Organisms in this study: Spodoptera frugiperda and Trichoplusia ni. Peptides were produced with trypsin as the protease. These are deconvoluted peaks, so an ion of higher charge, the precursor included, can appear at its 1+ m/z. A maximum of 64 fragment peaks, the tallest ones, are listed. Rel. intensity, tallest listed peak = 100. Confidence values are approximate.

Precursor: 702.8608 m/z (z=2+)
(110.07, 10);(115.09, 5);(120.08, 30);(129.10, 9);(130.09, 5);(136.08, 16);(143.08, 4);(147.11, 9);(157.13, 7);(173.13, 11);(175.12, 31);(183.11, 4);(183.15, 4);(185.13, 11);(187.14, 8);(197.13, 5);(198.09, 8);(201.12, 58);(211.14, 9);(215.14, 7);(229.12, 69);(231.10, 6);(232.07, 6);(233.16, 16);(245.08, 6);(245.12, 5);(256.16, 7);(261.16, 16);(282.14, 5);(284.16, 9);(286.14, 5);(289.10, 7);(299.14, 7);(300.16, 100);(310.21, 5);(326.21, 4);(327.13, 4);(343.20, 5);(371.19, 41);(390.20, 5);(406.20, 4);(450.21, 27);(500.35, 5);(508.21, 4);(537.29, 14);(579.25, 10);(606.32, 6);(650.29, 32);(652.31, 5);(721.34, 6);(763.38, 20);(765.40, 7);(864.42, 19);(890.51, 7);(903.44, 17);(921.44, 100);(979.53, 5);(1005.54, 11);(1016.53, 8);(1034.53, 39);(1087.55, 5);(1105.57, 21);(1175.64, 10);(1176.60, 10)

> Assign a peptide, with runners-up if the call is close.
DLAALGTIAEGMSR, 99%

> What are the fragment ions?
m/z 175.12: y1
m/z 450.21: y4
m/z 579.25: y5
m/z 650.29: y6
m/z 763.38: y7
m/z 864.42: y8
m/z 921.44: y9
m/z 1034.53: y10
m/z 1105.57: y11
m/z 1176.60: y12
m/z 229.12: b2
m/z 300.16: b3
m/z 371.19: b4
m/z 245.12: y2-NH3
m/z 903.44: y9-H2O
m/z 1016.53: y10-H2O
m/z 1087.55: y11-H2O
m/z 282.14: b3-H2O
m/z 201.12: a2
m/z 343.20: a4
m/z 115.09: internal AA-CO
m/z 143.08: internal AA
m/z 157.13: internal LA-CO
m/z 185.13: internal LA
m/z 187.14: internal TI-CO
m/z 197.13: internal TI-H2O
m/z 215.14: internal TI
m/z 256.16: internal LAA

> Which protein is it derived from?
SFRICE_001621 (SFRICE_001621, A0A2H1VK63, Spodoptera frugiperda), residues 554 to 567; number of other genes with the same peptide: 1.

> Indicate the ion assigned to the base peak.
The peak at m/z 300.16 belongs to b3, i.e. the first 3 residues (DLA), charge 1+.

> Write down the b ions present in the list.
b2, b3 and b4.

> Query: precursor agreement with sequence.
Theoretical m/z 702.8612; mass error -0.6 ppm.